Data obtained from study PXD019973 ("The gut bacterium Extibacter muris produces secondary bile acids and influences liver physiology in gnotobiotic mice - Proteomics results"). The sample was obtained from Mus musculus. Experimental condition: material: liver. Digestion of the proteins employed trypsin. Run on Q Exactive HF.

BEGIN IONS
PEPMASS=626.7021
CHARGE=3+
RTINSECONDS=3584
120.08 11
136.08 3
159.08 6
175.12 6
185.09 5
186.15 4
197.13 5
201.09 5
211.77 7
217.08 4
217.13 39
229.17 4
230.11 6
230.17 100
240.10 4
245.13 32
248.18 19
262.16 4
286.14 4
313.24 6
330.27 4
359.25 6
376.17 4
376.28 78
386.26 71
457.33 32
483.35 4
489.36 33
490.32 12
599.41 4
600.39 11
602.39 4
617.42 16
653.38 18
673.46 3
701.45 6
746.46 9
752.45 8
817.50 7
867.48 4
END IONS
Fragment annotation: 376.28 = y1, 489.36 = y2, 617.42 = y3, 746.46 = y4, 817.50 = y5, 457.33 = b2, 701.45 = b4, 359.25 = y1-NH3, 599.41 = y3-H2O, 600.39 = y3-NH3, 673.46 = a4, 230.11 = int. TGA, 376.17 = int. PFM, 602.39 = int. K(+229.16)PF, 120.08 = imm F, 230.17 = cleaved tag
Candidate peptides:
- VK(+229.16)PFMTGAAEQIK(+229.16) (99%)
Modifications: a TMT 6/10/11-plex tag on K2 and a TMT 6/10/11-plex tag on K13
Molecular formula: C80[13C]8H146N18[15N]2O22S
Theoretical neutral mass: 1877.0850 Da
Matched intensity: 54%
Backbone bonds with an ion: 7 of 12
Organism: Mus musculus
Observed mass: 1877.084 Da